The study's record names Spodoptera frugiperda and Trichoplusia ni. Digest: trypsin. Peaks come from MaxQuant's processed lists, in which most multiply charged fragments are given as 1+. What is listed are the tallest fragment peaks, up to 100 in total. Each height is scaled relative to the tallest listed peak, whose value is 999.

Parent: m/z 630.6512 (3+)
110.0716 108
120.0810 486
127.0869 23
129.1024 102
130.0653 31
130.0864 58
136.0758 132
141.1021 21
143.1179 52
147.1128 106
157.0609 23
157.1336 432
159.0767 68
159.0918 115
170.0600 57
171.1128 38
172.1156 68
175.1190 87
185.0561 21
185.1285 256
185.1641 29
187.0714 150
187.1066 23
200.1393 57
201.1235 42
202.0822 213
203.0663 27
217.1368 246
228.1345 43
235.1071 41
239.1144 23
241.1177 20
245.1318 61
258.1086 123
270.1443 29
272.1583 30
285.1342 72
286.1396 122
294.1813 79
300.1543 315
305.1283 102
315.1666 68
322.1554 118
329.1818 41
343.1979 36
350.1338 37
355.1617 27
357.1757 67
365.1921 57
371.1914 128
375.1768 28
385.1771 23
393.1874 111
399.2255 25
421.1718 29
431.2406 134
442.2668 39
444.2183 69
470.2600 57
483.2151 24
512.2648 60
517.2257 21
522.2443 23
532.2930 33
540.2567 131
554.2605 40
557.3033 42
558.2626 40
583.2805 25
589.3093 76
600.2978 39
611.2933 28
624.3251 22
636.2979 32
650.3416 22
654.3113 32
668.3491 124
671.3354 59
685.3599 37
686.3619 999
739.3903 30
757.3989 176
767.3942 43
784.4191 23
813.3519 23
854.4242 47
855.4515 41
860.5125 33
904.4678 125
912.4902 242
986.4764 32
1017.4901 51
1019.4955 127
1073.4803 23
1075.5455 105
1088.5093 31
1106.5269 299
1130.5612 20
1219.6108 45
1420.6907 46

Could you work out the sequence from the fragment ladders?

The neutral mass calculated from the precursor m/z 630.6512 and charge 3+ is 1888.932 Da.

y ladder, read from the C-terminal end, beginning with water plus a proton (19.018):
y1 147.1128: +128.0950 = K
y2 294.1813: +147.0685 = F
y3 431.2406: +137.0593 = H
y4 532.2930: +101.0524 = T
y5 589.3093: +57.0163 = G
y6 686.3619: +97.0526 = P
y7 757.3989: +71.0370 = A
y8 904.4678: +147.0689 = F
y9 1019.4955: +115.0277 = D
y10 1106.5269: +87.0314 = S
y11 1219.6108: +113.0839 = L/I
y13 1420.6907: +201.0799 = a gap that may be N + S (this step gives no order)
The last y ion falls 469.25 short of MH+, which corresponds to residues left unassigned

b-ion ladder, read starting at the N-terminus, from a single proton (1.007):
b2 185.1285: +184.1212 = a gap that may be A + L/I (this step gives no order)
b3 300.1543: +115.0258 = D
b4 371.1914: +71.0371 = A
b5 470.2600: +99.0686 = V
b7 671.3354: +201.0754 = a gap that may be N + S (this step gives no order)
b8 784.4191: +113.0837 = L/I
b10 986.4764: +202.0573 = a gap that may be D + S (this step gives no order)

These steps get as far as [gap 184.1212]DAV[gap 201.0754]LSDFAPGTHFK, leaving the gaps open. L is written for L/I.

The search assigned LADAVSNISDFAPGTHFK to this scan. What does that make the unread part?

184.1212 Da is LA, whose residues add up to 184.121.
201.0754 Da is SN, whose residues add up to 201.075.
Peptide mass: 1888.932 Da (calculated).

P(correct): 0.99
Matched peaks: 110.0716 immonium H | 120.0810 immonium F | 129.1024 y1-H2O | 130.0864 y1-NH3 | 143.1179 internal AV-CO | 147.1128 y1 | 157.1336 a2 | 159.0767 internal GT | 171.1128 internal AV | 185.0561 internal SD-H2O | 185.1285 b2 | 187.0714 internal AD | 187.1066 internal VS | 200.1393 internal NI-CO | 201.1235 internal IS | 202.0822 internal SN | 203.0663 internal SD | 228.1345 internal NI | 239.1144 internal TH | 258.1086 internal ADA | 272.1583 a3 | 285.1342 internal HF | 286.1396 internal DAV | 294.1813 y2 | 300.1543 b3 | 315.1666 internal SNI | 343.1979 a4 | 350.1338 internal SDF | 357.1757 internal ADAV | 371.1914 b4 | 393.1874 internal PGTH | 421.1718 internal SDFA | 431.2406 y3 | 442.2668 a5 | 470.2600 b5 | 532.2930 y4 | 540.2567 internal PGTHF | 589.3093 y5 | 654.3113 b7-NH3 | 668.3491 y6-H2O | 671.3354 b7 | 686.3619 y6 | 739.3903 y7-H2O | 757.3989 y7 | 767.3942 b8-NH3 | 784.4191 b8 | 854.4242 b9-NH3 | 904.4678 y8 | 986.4764 b10 | 1019.4955 y9 | 1088.5093 y10-H2O | 1106.5269 y10 | 1219.6108 y11 | 1420.6907 y13